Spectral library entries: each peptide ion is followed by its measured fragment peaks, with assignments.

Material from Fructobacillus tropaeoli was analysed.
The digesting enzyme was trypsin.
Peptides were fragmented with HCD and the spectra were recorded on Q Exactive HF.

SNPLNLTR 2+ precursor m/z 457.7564
- 55.055 [2]
- 55.920 [2]
- 56.050 [2]
- 59.981 [2]
- 60.045 [53] [a1]
- 60.048 [1]
- 62.003 [1]
- 70.029 [2]
- 70.066 [100] [Imm-P]
- 70.069 [1]
- 72.081 [11]
- 73.412 [2]
- 74.061 [4] [Imm-T]
- 75.535 [1]
- 79.267 [2]
- 81.635 [2]
- 84.045 [8]
- 84.081 [4]
- 86.097 [46] [Imm-L/I]
- 87.056 [6] [Imm-N]
- 102.055 [5]
- 110.071 [9]
- 113.071 [2]
- 115.050 [21]
- 127.050 [3]
- 129.065 [2]
- 129.102 [4]
- 130.086 [2]
- 141.065 [2]
- 143.045 [3]
- 143.118 [2]
- 147.112 [3]
- 157.061 [28]
- 157.134 [5]
- 158.093 [2] [y1-NH3]
- 167.045 [10]
- 172.071 [2]
- 173.129 [2]
- 174.087 [10] [a2]
- 175.119 [28] [y1]
- 183.149 [52] [int(PL-CO)]
- 184.072 [2] [b2-H2O]
- 185.055 [24] [b2-NH3]
- 197.128 [22] [int(LT-H2O)]
- 201.122 [3]
- 202.082 [43] [b2]
- 211.144 [18] [int(PL)]
- 212.648 [21]
- 213.159 [2]
- 215.138 [16] [int(LT)]
- 223.156 [3]
- 225.101 [2]
- 225.123 [9]
- 228.134 [4] [int(LN)]
- 244.166 [4]
- 254.111 [3]
- 259.140 [3] [y2-NH3]
- 270.069 [2]
- 274.188 [10]
- 276.166 [9] [y2]
- 282.108 [6] [b3-NH3]
- 299.134 [3] [b3]
- 302.300 [2]
- 303.747 [6]
- 322.186 [2]
- 325.187 [11] [int(NPL)]
- 348.703 [3] [y6-NH3(2+)]
- 351.164 [2]
- 352.989 [2]
- 357.218 [14] [y6(2+)]
- 368.199 [2]
- 387.270 [10]
- 389.251 [11] [y3]
- 395.195 [2] [b4-NH3]
- 410.277 [2]
- 413.146 [2]
- 413.230 [2]
- 438.268 [2] [int(PLNL)]
- 477.620 [2]
- 486.264 [4] [y4-NH3]
- 502.302 [7]
- 503.293 [66] [y4]
- 503.378 [2]
- 511.214 [2]
- 514.263 [3]
- 599.336 [2]
- 616.376 [28] [y5]
- 627.348 [2]
- 656.332 [5]
- 673.361 [11]
- 713.429 [45] [y6]
- 771.195 [2]
- 842.568 [2]
Chance of being right: 99%